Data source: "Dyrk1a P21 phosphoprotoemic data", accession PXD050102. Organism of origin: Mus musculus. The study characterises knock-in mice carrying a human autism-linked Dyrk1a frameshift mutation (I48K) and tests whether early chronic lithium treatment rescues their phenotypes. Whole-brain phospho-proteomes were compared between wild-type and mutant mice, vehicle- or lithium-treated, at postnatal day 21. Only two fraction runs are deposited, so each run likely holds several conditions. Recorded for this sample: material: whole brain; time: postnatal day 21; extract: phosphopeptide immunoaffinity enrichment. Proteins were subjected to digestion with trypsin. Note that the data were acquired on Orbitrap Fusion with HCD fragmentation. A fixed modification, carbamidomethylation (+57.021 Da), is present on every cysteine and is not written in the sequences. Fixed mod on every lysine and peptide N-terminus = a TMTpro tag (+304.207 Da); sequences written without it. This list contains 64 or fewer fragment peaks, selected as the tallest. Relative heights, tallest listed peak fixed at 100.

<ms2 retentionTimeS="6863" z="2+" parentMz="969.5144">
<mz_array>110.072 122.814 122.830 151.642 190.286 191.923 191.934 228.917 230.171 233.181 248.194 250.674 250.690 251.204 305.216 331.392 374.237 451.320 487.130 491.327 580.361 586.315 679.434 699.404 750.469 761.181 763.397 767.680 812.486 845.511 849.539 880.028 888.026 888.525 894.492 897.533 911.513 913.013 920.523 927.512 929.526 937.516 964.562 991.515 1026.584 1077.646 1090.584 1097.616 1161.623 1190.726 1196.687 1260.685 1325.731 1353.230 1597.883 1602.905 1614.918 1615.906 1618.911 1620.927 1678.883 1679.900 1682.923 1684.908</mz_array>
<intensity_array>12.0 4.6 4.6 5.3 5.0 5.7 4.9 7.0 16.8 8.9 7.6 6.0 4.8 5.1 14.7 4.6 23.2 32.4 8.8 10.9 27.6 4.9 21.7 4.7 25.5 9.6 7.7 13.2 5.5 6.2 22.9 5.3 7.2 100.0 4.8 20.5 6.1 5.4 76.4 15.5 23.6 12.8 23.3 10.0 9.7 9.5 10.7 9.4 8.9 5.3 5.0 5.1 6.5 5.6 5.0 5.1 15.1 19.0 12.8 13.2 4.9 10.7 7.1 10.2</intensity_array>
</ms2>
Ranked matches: {"S[Phospho]M[Oxidation]ELIDVAVEK": "99%"}
Modified residues: phosphorylation on S1 and oxidation on M2; Calculated monoisotopic mass: 1937.0078 Da; Explained intensity: 38%; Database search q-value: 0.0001; Source protein: Potassium voltage-gated channel subfamily B member 2 (Kcnb2, A6H8H5); Location: 461-471; Protein's organism: Mus musculus; Order taken from the database: S1-E3
Peak identities:
305.216 cleaved tag
451.320 y1
580.361 y2
679.434 y3
750.469 y4
763.397 b4-98
849.539 y5
920.523 parent-98^2
937.516 parent-64^2
964.562 y6
991.515 b6-98
1077.646 y7
1090.584 b7-98
1161.623 b8-98
1190.726 y8
1260.685 b9-98